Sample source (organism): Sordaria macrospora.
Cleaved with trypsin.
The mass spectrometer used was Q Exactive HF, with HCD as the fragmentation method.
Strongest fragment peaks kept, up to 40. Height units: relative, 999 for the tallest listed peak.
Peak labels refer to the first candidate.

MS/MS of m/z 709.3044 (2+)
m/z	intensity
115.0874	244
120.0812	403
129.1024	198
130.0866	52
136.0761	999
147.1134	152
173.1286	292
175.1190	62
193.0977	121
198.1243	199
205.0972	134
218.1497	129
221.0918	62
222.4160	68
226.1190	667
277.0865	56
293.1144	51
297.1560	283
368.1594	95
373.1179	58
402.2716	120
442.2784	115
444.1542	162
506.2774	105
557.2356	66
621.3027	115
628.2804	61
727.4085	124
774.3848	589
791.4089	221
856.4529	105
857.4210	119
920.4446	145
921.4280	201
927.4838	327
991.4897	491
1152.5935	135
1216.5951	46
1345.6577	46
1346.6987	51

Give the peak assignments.
  136.0761 immonium Y
  774.3848 y7
  120.0812 immonium F
  921.4280 y8
  129.1024 y1-H2O
  444.1542 int PC(cam)DA
  147.1134 y1
  205.0972 b2
  218.1497 y2
  402.2716 y4
  857.4210 y8-CH4SO
  368.1594 b3
  557.2356 int PC(cam)DAL
  628.2804 int PC(cam)DALA
  373.1179 int PC(cam)D
  130.0866 y1-NH3

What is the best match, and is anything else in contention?
FGYEM(ox)PC(cam)DALAK (probable, 90%)

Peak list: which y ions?
y1, y2, y4, y7 and y8.

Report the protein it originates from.
Proteasome alpha-type subunits domain-containing protein (SMACR_05500, A0A8S9A1W0), residues 103 to 114.

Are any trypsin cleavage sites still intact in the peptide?
Count: 0.